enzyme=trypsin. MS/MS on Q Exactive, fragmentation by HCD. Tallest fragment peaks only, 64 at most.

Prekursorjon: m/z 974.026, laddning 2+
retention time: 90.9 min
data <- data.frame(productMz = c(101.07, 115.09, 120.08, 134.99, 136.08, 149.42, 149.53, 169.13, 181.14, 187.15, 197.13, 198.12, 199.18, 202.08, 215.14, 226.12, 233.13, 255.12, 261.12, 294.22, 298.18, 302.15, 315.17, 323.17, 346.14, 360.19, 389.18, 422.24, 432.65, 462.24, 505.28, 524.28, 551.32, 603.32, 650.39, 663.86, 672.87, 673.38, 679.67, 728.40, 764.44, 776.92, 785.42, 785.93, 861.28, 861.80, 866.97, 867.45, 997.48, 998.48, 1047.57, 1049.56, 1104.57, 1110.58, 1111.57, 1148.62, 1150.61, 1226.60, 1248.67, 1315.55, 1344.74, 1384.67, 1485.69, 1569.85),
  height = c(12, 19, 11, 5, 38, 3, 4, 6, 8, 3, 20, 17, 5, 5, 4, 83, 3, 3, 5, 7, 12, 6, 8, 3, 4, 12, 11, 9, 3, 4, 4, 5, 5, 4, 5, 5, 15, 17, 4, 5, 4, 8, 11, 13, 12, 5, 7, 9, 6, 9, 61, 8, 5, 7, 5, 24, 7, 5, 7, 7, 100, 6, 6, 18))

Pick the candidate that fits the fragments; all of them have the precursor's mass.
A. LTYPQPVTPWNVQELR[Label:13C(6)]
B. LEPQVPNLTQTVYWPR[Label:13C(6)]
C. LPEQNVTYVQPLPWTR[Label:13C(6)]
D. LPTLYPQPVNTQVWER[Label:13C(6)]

Candidate A. The b and y ions that match come to 15 for A, 1 for B, 1 for C and 1 for D.

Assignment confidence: high
Ion assignments: [(181.14, "y1"), (294.22, "y2"), (551.32, "y4"), (650.39, "y5"), (764.44, "y6"), (1047.57, "y8"), (524.28, "y8²⁺"), (1148.62, "y9"), (1344.74, "y11"), (672.87, "y11²⁺"), (1569.85, "y13"), (785.42, "y13²⁺"), (866.97, "y14²⁺"), (215.14, "b2"), (603.32, "b5"), (663.86, "y11-H2O²⁺"), (728.40, "y12-NH3²⁺"), (776.92, "y13-NH3²⁺"), (197.13, "b2-H2O"), (360.19, "b3-H2O"), (187.15, "a2"), (198.12, "internal PQ-CO"), (226.12, "internal PQ"), (233.13, "internal YP-CO"), (261.12, "internal YP"), (298.18, "internal PVT"), (323.17, "internal PQP"), (389.18, "internal YPQ"), (422.24, "internal PQPV"), (101.07, "immonium Q"), (136.08, "immonium Y"), (785.93, "y13²⁺+i")]